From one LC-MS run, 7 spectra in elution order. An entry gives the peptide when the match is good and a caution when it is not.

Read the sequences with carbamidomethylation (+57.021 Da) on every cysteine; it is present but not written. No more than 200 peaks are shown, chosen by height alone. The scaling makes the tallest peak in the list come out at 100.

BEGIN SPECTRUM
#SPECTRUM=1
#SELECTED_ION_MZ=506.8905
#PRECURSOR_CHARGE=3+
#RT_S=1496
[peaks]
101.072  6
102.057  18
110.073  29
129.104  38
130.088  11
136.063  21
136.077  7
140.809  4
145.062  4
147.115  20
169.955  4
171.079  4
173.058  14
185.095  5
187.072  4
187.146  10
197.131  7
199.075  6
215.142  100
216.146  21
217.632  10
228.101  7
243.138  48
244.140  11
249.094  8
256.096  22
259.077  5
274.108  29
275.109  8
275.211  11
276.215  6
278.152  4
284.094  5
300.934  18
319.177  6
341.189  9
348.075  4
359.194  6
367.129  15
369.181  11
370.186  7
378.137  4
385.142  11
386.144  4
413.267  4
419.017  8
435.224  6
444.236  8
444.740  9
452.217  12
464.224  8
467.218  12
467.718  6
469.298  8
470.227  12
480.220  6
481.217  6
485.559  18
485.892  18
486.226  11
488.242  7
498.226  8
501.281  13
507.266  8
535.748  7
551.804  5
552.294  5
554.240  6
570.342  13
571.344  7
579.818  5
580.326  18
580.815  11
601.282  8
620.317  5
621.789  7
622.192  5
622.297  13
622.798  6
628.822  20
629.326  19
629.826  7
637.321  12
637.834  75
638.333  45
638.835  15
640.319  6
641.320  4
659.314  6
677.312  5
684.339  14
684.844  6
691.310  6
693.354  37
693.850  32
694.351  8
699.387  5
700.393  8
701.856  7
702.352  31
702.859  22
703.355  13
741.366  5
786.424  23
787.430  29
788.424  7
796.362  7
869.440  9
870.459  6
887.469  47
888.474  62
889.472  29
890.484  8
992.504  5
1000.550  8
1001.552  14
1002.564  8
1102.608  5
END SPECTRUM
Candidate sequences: {"M[+15.9949]ETAHHEIEM[+15.9949]MK": 0.80, "M[+15.9949]ETAHHEIEMM[+15.9949]K": 0.10}
Assigned peaks, assuming the first: y1 147.115, y2 278.152, y4 554.240, y6 796.362, y7++ 467.218, y8++ 535.748, y10++ 621.789, b3 378.137, y1-H2O 129.104, y1-NH3 130.088, y11-H2O++ 677.312, b2-H2O 259.077, a2 249.094, parent-CH4SO+++ 485.559, immonium E 102.057, immonium H 110.073, y7++ 13C 467.718, parent-CH4SO+++ 13C 485.892, parent-CH4SO+++ 13C2 486.226

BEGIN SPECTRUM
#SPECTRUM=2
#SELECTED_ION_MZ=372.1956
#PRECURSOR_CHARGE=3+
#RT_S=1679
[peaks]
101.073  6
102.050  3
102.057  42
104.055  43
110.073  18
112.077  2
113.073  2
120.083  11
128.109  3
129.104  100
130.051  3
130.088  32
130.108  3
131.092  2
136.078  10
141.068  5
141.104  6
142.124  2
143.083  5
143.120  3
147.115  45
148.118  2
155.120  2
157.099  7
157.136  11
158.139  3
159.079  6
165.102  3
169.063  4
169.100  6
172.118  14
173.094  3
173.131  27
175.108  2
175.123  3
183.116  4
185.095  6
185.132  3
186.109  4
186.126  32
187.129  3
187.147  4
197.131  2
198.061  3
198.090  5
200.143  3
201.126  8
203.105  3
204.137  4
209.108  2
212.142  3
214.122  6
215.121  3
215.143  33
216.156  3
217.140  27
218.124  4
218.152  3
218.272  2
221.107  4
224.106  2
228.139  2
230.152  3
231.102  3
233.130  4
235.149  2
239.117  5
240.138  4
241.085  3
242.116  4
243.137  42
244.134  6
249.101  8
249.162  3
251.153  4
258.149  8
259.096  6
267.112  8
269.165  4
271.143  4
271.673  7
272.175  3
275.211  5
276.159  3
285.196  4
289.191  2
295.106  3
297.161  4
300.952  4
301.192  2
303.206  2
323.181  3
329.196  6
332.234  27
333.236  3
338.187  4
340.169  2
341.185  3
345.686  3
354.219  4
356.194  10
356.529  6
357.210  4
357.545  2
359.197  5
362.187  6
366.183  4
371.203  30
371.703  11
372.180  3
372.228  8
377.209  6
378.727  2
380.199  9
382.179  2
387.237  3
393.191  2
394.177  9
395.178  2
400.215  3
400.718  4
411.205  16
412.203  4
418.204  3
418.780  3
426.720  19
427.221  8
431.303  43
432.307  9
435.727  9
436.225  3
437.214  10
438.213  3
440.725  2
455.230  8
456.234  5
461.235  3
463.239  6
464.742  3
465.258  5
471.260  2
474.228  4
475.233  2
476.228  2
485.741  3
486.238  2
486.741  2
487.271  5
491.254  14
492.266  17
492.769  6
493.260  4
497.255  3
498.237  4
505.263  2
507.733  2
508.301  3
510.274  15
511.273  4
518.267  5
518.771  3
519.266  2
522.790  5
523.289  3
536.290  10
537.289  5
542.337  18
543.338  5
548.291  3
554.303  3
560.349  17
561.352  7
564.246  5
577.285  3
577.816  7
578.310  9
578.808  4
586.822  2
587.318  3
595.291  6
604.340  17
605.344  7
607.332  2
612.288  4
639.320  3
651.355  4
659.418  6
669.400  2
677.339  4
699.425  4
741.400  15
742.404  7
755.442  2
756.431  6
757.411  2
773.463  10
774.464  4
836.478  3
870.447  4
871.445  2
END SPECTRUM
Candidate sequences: {"MIEHLNTEK": 0.99}
Assigned peaks: y1 147.115, y2 276.159, y3 377.209, y4 491.254, y5 604.340, y6 741.400, y7 870.447, y7++ 435.727, y8++ 492.266, y1-H2O 129.104, y1-NH3 130.088, y2-H2O 258.149, y3-H2O 359.197, y4-NH3 474.228, y5-NH3 587.318, y7-H2O++ 426.720, b7-H2O++ 411.205, b8-NH3++ 476.228, a2 217.140, int. IEH-H2O 362.187, int. IEH 380.199, immonium E 102.057, immonium M 104.055, immonium H 110.073, y1-H2O 13C 130.108, y1-NH3 13C 131.092, y1 13C 148.118, y7-H2O++ 13C 427.221, y7++ 13C 436.225, y4-NH3 13C 475.233, y8++ 13C 492.769, y5 13C 605.344, y6 13C 742.404, y7 13C 871.445

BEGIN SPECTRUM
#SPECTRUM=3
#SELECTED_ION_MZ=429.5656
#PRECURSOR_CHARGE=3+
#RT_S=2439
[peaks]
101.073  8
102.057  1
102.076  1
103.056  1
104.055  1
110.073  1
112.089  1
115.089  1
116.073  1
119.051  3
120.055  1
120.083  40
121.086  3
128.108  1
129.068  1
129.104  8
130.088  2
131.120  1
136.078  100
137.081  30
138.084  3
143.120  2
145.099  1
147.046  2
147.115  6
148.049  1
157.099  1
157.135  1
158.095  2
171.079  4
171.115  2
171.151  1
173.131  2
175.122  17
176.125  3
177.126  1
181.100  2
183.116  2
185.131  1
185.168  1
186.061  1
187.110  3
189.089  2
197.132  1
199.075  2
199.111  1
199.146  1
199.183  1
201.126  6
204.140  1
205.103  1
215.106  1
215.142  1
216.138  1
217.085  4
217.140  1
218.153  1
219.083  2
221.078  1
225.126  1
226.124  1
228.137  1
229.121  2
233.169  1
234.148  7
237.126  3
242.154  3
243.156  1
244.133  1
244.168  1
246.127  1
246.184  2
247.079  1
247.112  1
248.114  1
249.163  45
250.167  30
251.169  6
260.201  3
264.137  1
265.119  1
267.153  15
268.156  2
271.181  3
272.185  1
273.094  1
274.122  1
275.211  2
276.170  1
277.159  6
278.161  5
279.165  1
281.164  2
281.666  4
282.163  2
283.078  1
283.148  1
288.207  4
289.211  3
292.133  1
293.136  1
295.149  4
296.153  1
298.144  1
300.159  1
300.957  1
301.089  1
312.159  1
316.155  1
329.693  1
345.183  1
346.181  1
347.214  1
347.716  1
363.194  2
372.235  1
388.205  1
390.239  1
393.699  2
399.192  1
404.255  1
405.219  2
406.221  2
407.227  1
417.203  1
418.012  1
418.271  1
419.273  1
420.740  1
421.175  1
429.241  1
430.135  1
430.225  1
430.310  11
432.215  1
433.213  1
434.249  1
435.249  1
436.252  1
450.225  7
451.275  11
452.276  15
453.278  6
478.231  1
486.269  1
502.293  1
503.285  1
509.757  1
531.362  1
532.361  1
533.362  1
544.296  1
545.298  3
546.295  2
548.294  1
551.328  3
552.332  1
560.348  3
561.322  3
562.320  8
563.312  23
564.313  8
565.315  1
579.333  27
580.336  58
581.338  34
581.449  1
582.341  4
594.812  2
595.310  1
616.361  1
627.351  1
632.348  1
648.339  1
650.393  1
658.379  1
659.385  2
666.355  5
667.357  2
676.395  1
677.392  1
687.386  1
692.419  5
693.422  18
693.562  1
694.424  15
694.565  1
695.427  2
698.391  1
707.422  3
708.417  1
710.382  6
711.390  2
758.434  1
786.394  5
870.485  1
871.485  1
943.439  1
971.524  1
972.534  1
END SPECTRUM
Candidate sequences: {"TDVTYFGIDKK": 0.99}
Assigned peaks: y1 147.115, y2 275.211, y3 390.239, y5 560.348, y6 707.422, y7 870.485, y8++ 486.269, b2 217.085, b3 316.155, b4 417.203, y1-H2O 129.104, y1-NH3 130.088, y3-NH3++ 187.110, b2-H2O 199.075, b3-H2O 298.144, b4-H2O 399.192, a2 189.089, int. FGID 433.213, immonium F 120.083, immonium Y 136.078, immonium F 13C 121.086, immonium Y 13C 137.081, immonium Y 13C2 138.084, y7 13C 871.485

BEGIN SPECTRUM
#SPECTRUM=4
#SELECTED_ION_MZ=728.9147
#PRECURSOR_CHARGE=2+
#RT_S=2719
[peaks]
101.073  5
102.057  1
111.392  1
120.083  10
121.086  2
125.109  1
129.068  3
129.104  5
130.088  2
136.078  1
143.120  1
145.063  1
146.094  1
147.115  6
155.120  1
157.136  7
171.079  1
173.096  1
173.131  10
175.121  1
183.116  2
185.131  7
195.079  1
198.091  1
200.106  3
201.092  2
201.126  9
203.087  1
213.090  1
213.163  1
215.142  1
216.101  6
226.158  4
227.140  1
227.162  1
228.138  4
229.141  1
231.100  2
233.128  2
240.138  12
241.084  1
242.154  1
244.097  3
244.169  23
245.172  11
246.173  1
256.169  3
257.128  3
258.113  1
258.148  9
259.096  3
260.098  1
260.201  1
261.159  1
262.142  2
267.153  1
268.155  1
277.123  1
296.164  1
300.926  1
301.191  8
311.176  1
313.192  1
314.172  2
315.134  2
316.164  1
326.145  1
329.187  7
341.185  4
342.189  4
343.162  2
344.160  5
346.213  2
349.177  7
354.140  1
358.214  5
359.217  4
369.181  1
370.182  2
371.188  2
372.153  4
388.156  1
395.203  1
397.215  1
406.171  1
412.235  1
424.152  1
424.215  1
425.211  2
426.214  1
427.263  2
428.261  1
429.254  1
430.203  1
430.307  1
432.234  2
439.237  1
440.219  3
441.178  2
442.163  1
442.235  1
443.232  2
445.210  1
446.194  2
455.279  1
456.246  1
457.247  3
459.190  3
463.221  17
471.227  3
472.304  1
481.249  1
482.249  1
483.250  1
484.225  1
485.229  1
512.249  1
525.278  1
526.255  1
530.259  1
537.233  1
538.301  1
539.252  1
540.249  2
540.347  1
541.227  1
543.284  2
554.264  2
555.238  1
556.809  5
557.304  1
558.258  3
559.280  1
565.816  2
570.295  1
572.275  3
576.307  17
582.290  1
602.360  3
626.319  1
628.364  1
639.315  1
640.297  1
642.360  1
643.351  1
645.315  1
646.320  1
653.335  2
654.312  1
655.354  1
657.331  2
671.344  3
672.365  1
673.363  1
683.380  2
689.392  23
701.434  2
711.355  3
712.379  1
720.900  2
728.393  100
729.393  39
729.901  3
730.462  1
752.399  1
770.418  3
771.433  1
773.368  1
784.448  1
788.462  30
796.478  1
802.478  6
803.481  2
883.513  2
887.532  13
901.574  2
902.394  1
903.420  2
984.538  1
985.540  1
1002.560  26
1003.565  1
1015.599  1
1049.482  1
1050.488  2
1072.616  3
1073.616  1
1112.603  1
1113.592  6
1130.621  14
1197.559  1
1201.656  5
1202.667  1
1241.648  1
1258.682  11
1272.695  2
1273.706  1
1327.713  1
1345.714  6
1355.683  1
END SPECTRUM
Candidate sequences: {"AIAEGNVTVGDAVLK": 0.90}
Assigned peaks: y1 147.115, y2 260.201, y4 430.307, y6 602.360, y7 701.434, y8 802.478, y10 1015.599, y11 1072.616, y12 1201.656, y13 1272.695, b2 185.131, b3 256.169, b5 442.235, b7 655.354, y1-H2O 129.104, y1-NH3 130.088, b6-NH3 539.252, a2 157.136, immonium E 102.057, y8 13C 803.481, y11 13C 1073.616, y12 13C 1202.667, y13 13C 1273.706
Likely interfering peptide: LSGAQDVVLLNSDK/2 at m/z 729.91, with b2 201.126, b3 258.148, y2 262.142, b4 329.187, y3 349.177, b5 457.247, y4 463.221, b6 572.275, y5 576.307, b7 671.344, y6 689.392, b8 770.418, y7 788.462, y8 887.532, y9 1002.560, y10 1130.621, y12 1258.682, y13 1345.714

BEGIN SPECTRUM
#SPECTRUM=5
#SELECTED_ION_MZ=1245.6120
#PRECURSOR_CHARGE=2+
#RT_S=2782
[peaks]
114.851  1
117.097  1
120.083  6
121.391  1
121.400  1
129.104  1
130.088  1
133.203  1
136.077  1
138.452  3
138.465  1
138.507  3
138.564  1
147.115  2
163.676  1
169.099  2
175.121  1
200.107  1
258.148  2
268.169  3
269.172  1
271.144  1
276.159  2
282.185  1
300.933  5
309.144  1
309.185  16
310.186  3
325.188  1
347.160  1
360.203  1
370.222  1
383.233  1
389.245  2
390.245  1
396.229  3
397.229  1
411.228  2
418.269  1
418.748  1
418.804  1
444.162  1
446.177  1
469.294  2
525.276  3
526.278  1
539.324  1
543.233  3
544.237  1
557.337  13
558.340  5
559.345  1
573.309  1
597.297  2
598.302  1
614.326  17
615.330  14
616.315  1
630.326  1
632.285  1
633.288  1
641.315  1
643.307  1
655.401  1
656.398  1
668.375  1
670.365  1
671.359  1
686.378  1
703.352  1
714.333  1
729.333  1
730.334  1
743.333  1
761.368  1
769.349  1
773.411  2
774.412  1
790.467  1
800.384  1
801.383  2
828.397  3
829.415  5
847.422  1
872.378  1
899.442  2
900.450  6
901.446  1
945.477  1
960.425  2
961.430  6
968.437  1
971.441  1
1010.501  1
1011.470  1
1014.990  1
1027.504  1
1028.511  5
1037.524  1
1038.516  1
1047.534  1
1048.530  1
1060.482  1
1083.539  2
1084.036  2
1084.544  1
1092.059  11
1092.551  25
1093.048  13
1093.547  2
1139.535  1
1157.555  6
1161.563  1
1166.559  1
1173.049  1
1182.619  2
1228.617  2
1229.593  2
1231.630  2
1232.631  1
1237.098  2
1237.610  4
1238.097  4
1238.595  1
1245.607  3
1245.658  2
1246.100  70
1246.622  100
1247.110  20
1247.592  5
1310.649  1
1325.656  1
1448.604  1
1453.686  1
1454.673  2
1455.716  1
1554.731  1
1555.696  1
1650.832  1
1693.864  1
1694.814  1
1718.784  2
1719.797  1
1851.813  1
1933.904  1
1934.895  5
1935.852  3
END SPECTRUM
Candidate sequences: {"RNVVSNFTENYETYSEPAIEK": 0.99}
Assigned peaks: y1 147.115, y2 276.159, y3 389.245, y5 557.337, y6 686.378, y7 773.411, y9 1037.524, y10 1166.559, y16 1934.895, y17++ 1011.470, b3 370.222, b4 469.294, b6 670.365, b9 1047.534, b10 1161.563, b12 1453.686, b13 1554.731, b16 1933.904, y1-H2O 129.104, y1-NH3 130.088, y2-H2O 258.148, y5-H2O 539.324, y6-H2O 668.375, y13-NH3 1555.696, y14-H2O++ 828.397, b13-NH3++ 769.349, parent-NH3++ 1237.098, parent++ 1245.607, immonium F 120.083, immonium Y 136.077, y3 13C 390.245, y5 13C 558.340, y5 13C2 559.345, y7 13C 774.412, b9 13C 1048.530, parent-NH3++ 13C 1237.610

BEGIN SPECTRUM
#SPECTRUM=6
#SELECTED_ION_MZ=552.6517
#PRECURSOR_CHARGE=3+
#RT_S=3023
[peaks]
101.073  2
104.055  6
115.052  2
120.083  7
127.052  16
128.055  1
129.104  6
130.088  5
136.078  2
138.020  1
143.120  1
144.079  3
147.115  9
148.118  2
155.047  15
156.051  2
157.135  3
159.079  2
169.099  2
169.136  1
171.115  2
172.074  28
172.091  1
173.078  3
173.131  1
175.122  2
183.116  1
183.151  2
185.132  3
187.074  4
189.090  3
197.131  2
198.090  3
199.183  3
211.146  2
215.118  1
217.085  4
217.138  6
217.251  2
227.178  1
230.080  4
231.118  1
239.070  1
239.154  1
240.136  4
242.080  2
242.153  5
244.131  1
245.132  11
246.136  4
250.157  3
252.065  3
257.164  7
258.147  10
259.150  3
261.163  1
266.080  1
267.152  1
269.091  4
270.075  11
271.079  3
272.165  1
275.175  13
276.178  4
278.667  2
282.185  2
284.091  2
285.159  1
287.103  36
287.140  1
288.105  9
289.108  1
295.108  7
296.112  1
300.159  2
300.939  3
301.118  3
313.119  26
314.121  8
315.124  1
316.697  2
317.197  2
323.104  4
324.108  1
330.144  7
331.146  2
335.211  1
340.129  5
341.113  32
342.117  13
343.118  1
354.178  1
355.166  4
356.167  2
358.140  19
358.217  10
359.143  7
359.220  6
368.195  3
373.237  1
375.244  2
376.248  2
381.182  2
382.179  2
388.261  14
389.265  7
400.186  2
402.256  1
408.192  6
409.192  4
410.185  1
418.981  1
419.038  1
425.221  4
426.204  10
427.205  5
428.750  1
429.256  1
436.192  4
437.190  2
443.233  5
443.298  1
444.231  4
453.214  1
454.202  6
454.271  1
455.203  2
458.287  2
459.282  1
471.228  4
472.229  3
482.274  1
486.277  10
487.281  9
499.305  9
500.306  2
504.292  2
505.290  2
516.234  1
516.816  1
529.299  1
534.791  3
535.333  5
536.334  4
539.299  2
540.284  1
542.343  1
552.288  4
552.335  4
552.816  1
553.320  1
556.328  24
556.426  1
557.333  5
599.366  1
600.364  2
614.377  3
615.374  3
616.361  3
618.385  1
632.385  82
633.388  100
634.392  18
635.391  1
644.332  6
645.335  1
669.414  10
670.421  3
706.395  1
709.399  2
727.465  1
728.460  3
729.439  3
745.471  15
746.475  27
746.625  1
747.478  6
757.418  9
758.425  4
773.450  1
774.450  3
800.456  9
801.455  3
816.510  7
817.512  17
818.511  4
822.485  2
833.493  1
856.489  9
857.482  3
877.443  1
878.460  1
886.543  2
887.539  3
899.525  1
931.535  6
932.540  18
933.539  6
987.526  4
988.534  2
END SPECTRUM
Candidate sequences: {"KIDTADIVMLGPQVR": 0.90}
Assigned peaks: y1 175.122, y4 499.305, y4++ 250.157, y5 556.328, y5++ 278.667, y6 669.414, y6++ 335.211, y7 800.456, y8 899.525, b6 644.332, b7 757.418, b8 856.489, b8++ 428.750, b9 987.526, y2-NH3 257.164, y4-NH3 482.274, y5-NH3 539.299, immonium Q 101.073, immonium M 104.055, b8++ 13C 429.256, y4 13C 500.306, y5 13C 557.333, b6 13C 645.335, y6 13C 670.421, b7 13C 758.425, y7 13C 801.455, b9 13C 988.534
Likely interfering peptide: GNDALPFLQK/2 at m/z 551.81, with y1 147.115, b2 172.074, y2 275.175, b3 287.103, b4 358.140, y3 388.261, b5 471.228, y4 535.333, y5 632.385, y6 745.471, y7 816.510, y8 931.535

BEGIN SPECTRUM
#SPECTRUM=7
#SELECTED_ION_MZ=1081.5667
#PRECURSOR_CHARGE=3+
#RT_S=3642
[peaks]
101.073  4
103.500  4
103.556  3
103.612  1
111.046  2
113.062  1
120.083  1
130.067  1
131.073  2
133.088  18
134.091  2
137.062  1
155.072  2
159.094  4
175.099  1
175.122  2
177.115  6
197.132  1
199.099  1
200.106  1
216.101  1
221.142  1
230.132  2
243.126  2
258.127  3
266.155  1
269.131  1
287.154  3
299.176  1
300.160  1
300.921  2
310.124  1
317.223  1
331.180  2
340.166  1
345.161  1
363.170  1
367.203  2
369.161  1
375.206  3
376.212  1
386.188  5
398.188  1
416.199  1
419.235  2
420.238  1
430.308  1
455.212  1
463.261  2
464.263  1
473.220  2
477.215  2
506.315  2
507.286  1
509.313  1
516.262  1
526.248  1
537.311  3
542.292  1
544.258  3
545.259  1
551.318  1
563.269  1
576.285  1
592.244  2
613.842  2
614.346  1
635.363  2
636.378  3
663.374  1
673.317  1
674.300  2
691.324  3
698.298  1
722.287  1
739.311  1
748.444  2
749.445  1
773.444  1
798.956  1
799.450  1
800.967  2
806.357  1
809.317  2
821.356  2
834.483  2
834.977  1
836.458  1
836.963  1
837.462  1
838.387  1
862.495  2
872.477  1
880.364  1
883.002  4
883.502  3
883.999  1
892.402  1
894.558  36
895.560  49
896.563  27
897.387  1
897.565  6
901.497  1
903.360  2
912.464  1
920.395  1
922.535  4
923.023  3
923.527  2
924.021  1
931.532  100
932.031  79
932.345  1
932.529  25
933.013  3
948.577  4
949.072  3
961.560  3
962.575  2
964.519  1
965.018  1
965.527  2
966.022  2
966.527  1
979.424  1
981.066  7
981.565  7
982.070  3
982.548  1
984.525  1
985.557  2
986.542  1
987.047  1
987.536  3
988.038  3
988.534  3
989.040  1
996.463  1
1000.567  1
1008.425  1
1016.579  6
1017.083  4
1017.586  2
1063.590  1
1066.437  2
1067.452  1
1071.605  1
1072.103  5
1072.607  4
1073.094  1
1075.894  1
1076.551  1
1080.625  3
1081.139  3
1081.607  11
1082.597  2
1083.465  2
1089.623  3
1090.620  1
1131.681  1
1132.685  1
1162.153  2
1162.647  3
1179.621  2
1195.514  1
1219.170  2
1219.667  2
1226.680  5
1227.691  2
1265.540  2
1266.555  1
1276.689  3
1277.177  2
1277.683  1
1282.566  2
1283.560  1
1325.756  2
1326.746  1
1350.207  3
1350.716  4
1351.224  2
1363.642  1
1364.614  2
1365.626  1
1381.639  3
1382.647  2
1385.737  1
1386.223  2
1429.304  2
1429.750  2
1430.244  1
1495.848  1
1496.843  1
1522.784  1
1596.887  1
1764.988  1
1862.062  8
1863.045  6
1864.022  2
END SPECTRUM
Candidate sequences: {"WAQSAFDNYQAVPPATGIVHQVNLEFLAR": 0.99}
Assigned peaks: y1 175.122, y4 506.315, y5 635.363, y6 748.444, y7 862.495, y8 961.560, y9 1089.623, y10 1226.680, y10++ 613.842, y11 1325.756, y11++ 663.374, y13 1495.848, y14 1596.887, y14++ 798.956, y15++ 834.483, y16 1764.988, y16++ 883.002, y17 1862.062, y17++ 931.532, y18++ 981.066, y19++ 1016.579, y21++ 1162.153, y22++ 1219.170, y23++ 1276.689, y24++ 1350.207, y25++ 1385.737, b2 258.127, b3 386.188, b4 473.220, b5 544.258, b6 691.324, b7 806.357, b8 920.395, b9 1083.465, b11 1282.566, b12 1381.639, y9-H2O 1071.605, y17-H2O++ 922.535, y17-NH3++ 923.023, y20-NH3++ 1072.103, b3-NH3 369.161, b4-H2O 455.212, b5-H2O 526.248, b6-H2O 673.317, b6-NH3 674.300, b9-NH3 1066.437, b11-NH3 1265.540, b12-H2O 1363.642, b12-NH3 1364.614, a2 230.132, a5 516.262, a8 892.402, parent-NH3+++ 1075.894, int. VP 197.132, int. AQ 200.106, int. QS 216.101, int. PPA 266.155, int. QAV 299.176, int. YQA 363.170, int. PPAT 367.203, int. NYQA 477.215, int. PPATGI 537.311, immonium Q 101.073, immonium F 120.083, immonium W 159.094, b5 13C 545.259, y10++ 13C 614.346, y6 13C 749.445, y16++ 13C 883.502, y16++ 13C2 883.999, y17-NH3++ 13C 923.527, y17++ 13C 932.031, y17++ 13C2 932.529, y18++ 13C 981.565, y18++ 13C2 982.070, y19++ 13C 1017.083, y19++ 13C2 1017.586, y20-NH3++ 13C 1072.607, y9 13C 1090.620, y21++ 13C 1162.647, y22++ 13C 1219.667, y10 13C 1227.691, b11 13C 1283.560, y24++ 13C 1350.716, y24++ 13C2 1351.224, b12-NH3 13C 1365.626, b12 13C 1382.647, y13 13C 1496.843

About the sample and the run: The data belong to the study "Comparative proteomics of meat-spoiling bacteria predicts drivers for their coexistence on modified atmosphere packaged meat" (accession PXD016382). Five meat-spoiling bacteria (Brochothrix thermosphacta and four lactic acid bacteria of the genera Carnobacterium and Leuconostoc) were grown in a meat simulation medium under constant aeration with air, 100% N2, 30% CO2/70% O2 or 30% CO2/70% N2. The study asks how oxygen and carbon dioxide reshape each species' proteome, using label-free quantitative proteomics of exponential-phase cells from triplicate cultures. Experimental condition: material: bacterial cells; medium: meat simulation medium; time: exponential growth phase. The digestion used trypsin. Fragment spectra were generated by HCD and measured on Q Exactive HF-X.